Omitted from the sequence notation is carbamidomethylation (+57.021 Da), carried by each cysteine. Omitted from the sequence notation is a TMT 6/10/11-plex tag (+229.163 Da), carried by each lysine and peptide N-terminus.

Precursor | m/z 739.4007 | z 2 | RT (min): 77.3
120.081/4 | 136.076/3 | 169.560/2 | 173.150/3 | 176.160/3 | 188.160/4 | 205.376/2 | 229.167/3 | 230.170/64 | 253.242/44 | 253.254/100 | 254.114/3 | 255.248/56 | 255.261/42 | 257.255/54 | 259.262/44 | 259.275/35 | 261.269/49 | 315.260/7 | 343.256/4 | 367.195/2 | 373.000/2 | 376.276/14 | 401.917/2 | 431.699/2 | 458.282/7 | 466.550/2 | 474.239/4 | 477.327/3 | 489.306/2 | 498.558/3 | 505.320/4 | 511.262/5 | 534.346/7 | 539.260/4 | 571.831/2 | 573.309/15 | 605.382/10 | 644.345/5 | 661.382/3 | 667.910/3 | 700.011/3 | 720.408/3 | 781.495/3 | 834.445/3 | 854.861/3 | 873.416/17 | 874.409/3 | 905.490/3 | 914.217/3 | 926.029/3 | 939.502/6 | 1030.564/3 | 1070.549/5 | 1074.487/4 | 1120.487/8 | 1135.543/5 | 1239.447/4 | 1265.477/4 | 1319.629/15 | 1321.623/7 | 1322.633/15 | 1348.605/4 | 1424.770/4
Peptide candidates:
- LDDANDAGTK, probability 90%
Mods: only the fixed ones
Formula: C56[13C]8H106N14[15N]2O23
Precursor error: +2.9 ppm
Intensity explained: 22%
Bond coverage: 9 of 9
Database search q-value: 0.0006
Protein: DNA topoisomerase 2 (MGAL_10B066694, A0A8B6FY98)
Residues: 472-481
Taxon: Mytilus galloprovincialis
Neutral mass: 1476.787 Da
Peak labels: 230.170: tag ion, 873.416: b6, 573.309: b3, 376.276: y1, 605.382: y4, 534.346: y3, 458.282: b2, 315.260: a1, 1135.543: y9, 644.345: b4, 343.256: b1, 905.490: y7, 834.445: y6, 477.327: y2, 720.408: y5

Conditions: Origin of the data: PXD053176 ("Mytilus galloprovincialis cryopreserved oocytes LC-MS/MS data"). Biological source: Mytilus galloprovincialis. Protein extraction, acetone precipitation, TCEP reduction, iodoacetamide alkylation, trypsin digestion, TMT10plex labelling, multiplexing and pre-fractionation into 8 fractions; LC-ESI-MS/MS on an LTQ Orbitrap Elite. Protein cleavage by trypsin. Instrument: LTQ Orbitrap Elite.